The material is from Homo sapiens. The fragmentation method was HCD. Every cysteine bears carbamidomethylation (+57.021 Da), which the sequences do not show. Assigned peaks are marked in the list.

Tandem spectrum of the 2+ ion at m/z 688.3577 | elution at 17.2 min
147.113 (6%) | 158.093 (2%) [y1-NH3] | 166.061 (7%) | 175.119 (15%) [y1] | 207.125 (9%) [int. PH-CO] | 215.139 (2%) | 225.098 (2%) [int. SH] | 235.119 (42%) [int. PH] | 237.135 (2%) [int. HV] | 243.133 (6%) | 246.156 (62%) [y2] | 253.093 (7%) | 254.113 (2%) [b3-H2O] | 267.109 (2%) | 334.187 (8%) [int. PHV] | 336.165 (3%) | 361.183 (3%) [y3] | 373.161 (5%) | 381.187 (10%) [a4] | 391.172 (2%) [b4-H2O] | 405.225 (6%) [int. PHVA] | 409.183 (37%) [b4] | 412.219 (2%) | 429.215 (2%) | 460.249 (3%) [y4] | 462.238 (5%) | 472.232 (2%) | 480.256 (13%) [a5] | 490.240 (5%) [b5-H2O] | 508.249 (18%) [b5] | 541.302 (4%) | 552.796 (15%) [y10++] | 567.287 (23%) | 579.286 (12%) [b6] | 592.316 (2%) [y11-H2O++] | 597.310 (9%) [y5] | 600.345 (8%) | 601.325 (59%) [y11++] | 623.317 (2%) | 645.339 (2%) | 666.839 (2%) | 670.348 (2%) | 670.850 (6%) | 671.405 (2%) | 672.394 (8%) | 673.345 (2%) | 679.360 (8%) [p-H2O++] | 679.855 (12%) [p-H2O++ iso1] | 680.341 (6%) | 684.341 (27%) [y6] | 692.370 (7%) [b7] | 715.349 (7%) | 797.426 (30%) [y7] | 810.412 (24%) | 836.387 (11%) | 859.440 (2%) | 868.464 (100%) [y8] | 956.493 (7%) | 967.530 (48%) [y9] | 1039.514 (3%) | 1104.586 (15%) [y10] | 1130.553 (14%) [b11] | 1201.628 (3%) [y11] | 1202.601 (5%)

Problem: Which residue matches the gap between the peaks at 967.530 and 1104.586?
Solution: Subtraction gives 137.056, which matches the residue mass of histidine (H) (137.059).

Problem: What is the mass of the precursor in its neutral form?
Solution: First m/z − 1.00728, then × 2: 1374.701 Da.

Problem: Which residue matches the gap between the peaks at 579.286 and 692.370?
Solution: For a gap of 113.084, the match is leucine or isoleucine (L/I), with residue mass 113.084.

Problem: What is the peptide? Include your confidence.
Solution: SSPHVALSHVDAR
Posterior probability: 0.99

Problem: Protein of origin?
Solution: Prostaglandin F2 receptor negative regulator (PTGFRN, Q9P2B2), residues 342 to 354.

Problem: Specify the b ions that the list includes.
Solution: b4, b5, b6, b7 and b11.

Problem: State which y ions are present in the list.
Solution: y1, y2, y3, y4, y5, y6, y7, y8, y9, y10 and y11.